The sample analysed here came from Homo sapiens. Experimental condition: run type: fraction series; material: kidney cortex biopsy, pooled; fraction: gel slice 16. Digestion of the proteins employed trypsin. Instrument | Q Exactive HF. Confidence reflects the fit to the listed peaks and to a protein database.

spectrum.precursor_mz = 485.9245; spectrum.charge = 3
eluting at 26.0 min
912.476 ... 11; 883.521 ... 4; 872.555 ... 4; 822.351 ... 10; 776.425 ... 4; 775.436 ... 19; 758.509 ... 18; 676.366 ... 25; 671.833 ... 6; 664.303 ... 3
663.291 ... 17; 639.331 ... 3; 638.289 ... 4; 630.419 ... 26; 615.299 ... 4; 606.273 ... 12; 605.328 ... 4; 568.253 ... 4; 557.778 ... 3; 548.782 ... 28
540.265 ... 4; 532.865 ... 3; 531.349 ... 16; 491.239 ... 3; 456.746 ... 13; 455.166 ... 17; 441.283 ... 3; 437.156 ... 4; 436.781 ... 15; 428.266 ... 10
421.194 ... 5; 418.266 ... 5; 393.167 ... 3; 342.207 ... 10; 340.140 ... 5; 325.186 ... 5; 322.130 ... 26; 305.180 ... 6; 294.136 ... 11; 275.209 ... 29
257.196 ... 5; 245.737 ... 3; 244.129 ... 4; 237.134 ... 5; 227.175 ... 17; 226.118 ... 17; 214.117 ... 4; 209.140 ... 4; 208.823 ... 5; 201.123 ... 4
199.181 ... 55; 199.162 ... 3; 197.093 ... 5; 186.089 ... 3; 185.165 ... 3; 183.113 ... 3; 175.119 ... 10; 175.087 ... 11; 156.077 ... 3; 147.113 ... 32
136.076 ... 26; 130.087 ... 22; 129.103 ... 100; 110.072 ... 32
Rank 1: ILDW(ox)HVANTDKK
Probability correct: 90%
Also possible: none found
Molecular formula: C65H102N18O20 | Theoretical neutral mass: 1454.7518 Da | Precursor mass error: -0.1 ppm | Explained intensity: 56% | Bonds covered: 9 of 11 | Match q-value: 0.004 | Source protein: Transaldolase (TALDO1, P37837) | Residues: 193-204 | Neutral mass: 1454.752 Da
Peak labels:
imm. H 110.072
y1-H2O 129.103
y1-NH3 130.087
y1 147.113
a2 199.181
b2 227.175
y2-H2O 257.196
y2 275.209
b3 342.207
internal-DW(ox)H 455.166
y8^2 456.746
y9-H2O^2 548.782
y9^2 557.778
internal-LDW(ox)H 568.253
y5 605.328
y10^2 615.299
y11^2 671.833
y6 676.366
y7 775.436
y8 912.476